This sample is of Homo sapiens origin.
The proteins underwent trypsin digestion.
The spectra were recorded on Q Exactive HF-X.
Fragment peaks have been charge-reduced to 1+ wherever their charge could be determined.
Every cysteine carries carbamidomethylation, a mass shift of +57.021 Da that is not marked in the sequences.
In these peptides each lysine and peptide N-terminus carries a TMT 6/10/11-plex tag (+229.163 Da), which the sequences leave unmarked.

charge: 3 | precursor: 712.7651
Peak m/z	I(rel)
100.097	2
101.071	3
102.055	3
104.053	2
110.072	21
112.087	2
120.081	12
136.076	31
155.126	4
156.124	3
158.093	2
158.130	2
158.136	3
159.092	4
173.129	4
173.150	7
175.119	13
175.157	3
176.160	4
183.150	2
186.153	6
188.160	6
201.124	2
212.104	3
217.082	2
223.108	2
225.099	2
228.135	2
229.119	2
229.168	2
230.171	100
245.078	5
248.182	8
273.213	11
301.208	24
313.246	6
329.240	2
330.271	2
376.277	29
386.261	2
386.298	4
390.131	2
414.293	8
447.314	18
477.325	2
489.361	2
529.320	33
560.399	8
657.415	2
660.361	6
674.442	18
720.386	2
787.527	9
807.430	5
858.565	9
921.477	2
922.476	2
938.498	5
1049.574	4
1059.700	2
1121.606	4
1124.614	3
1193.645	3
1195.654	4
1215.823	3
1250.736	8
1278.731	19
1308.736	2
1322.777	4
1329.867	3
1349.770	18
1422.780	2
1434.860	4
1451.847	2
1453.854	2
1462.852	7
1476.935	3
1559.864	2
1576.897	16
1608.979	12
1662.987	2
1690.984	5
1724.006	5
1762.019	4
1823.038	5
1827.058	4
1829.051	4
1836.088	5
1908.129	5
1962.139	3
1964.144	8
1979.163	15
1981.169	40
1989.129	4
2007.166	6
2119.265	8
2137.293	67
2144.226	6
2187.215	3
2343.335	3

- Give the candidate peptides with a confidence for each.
  AIDMFNKAINLAK (0.99)

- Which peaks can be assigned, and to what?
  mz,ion
104.053,M immonium
120.081,F immonium
230.171,tag ion
273.213,a1+
301.208,b1+
376.277,y1+
386.298,a2+
414.293,b2+
447.314,y2+
529.320,b3+
560.399,y3+
657.415,y4-NH3+
660.361,b4+
674.442,y4+
787.527,y5+
807.430,b5+
858.565,y6+
921.477,b6+
1215.823,y7+
1250.736,a7+
1278.731,b7+
1329.867,y8+
1349.770,b8+
1434.860,a9+
1462.852,b9+
1476.935,y9+
1559.864,b10-NH3+
1576.897,b10+
1836.088,y12+

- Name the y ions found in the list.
  y1, y2, y3, y4, y5, y6, y7, y8, y9 and y12.

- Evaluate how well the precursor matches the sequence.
  Against the calculated m/z of 712.7654, the error is -0.5 ppm.